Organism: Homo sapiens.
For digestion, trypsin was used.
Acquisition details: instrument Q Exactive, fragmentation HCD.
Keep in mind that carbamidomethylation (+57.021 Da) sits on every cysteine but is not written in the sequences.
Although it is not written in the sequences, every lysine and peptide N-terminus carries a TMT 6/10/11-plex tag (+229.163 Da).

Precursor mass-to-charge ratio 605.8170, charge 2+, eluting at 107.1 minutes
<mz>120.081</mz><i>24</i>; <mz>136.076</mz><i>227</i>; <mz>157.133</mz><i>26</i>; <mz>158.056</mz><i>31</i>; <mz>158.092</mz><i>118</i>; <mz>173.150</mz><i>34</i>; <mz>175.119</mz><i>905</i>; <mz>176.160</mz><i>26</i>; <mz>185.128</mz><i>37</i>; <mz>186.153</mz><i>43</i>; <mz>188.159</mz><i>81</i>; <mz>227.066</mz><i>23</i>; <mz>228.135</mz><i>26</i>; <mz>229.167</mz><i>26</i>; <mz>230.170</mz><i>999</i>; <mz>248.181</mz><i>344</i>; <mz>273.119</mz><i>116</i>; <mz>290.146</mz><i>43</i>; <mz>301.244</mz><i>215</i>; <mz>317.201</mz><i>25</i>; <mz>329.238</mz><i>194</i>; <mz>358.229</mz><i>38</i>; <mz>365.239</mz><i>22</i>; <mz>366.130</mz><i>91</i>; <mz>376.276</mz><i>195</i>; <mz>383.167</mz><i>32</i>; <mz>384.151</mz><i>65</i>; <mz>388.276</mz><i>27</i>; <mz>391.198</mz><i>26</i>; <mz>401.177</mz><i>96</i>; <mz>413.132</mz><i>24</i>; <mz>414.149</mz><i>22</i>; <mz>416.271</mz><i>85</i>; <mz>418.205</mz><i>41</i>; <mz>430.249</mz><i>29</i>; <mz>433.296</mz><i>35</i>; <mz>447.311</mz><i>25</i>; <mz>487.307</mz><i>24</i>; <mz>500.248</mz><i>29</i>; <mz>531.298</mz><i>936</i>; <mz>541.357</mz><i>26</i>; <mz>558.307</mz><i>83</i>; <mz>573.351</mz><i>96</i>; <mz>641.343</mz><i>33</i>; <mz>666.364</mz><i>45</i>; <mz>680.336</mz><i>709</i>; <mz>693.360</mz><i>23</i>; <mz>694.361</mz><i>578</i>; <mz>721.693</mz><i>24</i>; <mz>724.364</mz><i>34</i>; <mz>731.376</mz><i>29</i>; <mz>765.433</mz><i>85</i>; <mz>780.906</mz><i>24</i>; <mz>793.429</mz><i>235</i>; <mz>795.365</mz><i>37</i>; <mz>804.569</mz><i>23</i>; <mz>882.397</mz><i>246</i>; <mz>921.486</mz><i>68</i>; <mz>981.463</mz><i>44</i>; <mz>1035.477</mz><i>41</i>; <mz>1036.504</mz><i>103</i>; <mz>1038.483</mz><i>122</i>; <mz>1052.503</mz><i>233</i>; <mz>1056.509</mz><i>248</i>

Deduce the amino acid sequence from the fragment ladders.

Taking the precursor at m/z 605.8170 with its charge of 2+, we get a neutral mass of 1209.619 Da.

y ions in order from the C-terminus, measured from water plus a proton (19.018):
y1 175.119: +156.101 = R
y2 290.146: +115.027 = D
y3 418.205: +128.059 = Q
y5 680.336: +262.131 = a gap that may be V + Y (this step gives no order)
y6 795.365: +115.029 = D
y7 882.397: +87.032 = S
Whole peptide (MH+) minus the last y ion: 328.23 = V with the terminal +229.16

The b-ion series, read from the N-terminus, with a start of 1.007 (one proton):
b1 329.238: +328.231 = V with the terminal +229.16
b2 416.271: +87.033 = S
b3 531.298: +115.027 = D
b4 694.361: +163.063 = Y
b5 793.429: +99.068 = V
b6 921.486: +128.057 = Q
MH+ minus water minus the last b ion: 271.13 = a gap that may be D + R (this step gives no order)

The matched sequence, VSDYVQDR, has a theoretical mass of 1209.619 Da.

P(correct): 99%
Identified fragments:
| m/z | ion |
|---|---|
| 175.119 | y1 |
| 290.146 | y2 |
| 418.205 | y3 |
| 680.336 | y5 |
| 795.365 | y6 |
| 882.397 | y7 |
| 329.238 | b1 |
| 416.271 | b2 |
| 531.298 | b3 |
| 694.361 | b4 |
| 793.429 | b5 |
| 921.486 | b6 |
| 158.092 | y1-NH3 |
| 273.119 | y2-NH3 |
| 401.177 | y3-NH3 |
| 500.248 | y4-NH3 |
| 301.244 | a1 |
| 388.276 | a2 |
| 666.364 | a4 |
| 765.433 | a5 |
| 228.135 | VQ internal |
| 366.130 | SDY internal |
| 391.198 | YVQ internal |
| 136.076 | imm(Y) |
| 230.170 | intact tag |